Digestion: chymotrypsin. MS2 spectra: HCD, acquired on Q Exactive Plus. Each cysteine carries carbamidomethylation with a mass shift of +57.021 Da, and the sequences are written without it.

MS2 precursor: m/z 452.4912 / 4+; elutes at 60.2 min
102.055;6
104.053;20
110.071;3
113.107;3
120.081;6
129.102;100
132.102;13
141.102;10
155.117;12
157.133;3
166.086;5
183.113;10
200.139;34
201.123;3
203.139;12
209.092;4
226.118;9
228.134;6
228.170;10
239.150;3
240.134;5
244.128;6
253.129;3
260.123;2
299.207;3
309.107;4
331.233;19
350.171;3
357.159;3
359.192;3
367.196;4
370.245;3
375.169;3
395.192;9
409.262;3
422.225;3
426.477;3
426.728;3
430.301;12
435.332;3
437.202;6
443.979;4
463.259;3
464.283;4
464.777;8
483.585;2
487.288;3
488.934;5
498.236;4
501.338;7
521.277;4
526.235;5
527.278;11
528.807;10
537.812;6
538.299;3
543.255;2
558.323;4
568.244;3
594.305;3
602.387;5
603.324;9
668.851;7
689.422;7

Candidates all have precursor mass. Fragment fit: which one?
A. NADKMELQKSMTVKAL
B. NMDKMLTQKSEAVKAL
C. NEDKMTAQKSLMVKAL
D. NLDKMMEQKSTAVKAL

Option D.

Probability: 99%
Explained peaks: 102.06 is E immonium | 104.05 is M immonium | 132.10 is y1 | 200.14 is a2 | 203.14 is y2 | 228.13 is b2 | 228.17 is internal VK | 244.13 is internal DK | 260.12 is internal STA | 299.21 is internal AVK | 331.23 is y3 | 359.19 is internal STAV | 370.25 is internal AVKA | 375.17 is internal DKM | 409.26 is y8^2 | 430.30 is y4 | 464.28 is y9-H2O^2 | 464.78 is y9-NH3^2 | 488.93 is y13^3 | 501.34 is y5 | 527.28 is y14^3 | 528.81 is y10-H2O^2 | 537.81 is y10^2 | 602.39 is y6 | 603.32 is y11^2 | 668.85 is y12^2 | 689.42 is y7